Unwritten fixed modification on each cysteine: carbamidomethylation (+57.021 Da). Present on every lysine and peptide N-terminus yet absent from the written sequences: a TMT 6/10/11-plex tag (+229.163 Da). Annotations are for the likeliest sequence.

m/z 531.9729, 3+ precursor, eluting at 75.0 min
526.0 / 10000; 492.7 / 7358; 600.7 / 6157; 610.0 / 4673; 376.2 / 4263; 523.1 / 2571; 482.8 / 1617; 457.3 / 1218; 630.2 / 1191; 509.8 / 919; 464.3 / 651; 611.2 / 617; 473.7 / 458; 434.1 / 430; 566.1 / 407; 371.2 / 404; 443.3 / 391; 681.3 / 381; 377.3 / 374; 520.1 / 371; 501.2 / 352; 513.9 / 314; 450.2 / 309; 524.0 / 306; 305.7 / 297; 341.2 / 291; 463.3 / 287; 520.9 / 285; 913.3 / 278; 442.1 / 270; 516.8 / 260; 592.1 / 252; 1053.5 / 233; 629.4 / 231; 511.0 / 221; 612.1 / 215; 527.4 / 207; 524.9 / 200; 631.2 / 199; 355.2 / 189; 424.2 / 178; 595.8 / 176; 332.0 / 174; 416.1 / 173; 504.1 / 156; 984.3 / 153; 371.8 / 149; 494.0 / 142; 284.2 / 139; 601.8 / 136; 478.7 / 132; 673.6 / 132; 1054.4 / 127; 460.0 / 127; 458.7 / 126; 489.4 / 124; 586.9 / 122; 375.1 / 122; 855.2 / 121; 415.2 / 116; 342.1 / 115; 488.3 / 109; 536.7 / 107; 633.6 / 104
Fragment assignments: 376.2 = y(1) | 523.1 = y(2) | 305.7 = y(3)++ | 681.3 = y(4) | 341.2 = y(4)++ | 434.1 = y(5)++ | 482.8 = y(6)++ | 630.2 = b(4) | 913.3 = b(6) | 457.3 = b(6)++ | 492.7 = b(7)++ | 1053.5 = b(8)-H2O | 600.7 = b(9)-H2O++ | 501.2 = a(3) | 610.0 = b(9)++ or y(3) | 526.0 = p-H2O+++ | 377.3 = y(1) M+1 | 524.0 = y(2) M+1 | 631.2 = b(4) M+1 | 1054.4 = b(8)-H2O M+1
Likeliest peptide: EGITPWASFK, confident
Mods: only the fixed ones
Molecular formula: C70[13C]8H118N14[15N]2O19
Monoisotopic mass: 1592.8968 Da
Precursor mass error: +0.0 ppm
Intensity explained: 80%
Cleavages seen: 6 of 9
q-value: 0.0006
Protein: A-kinase anchor protein 12 (Akap12, Q9WTQ5)
Organism: Mus musculus
Observed mass: 1592.897 Da

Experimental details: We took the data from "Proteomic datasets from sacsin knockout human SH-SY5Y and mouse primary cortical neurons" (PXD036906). Sampled organism(s): Mus musculus. The digest was prepared with trypsin. Tandem mass spectra were obtained by CID. Fragment masses are of low resolution, good to about 0.5 m/z.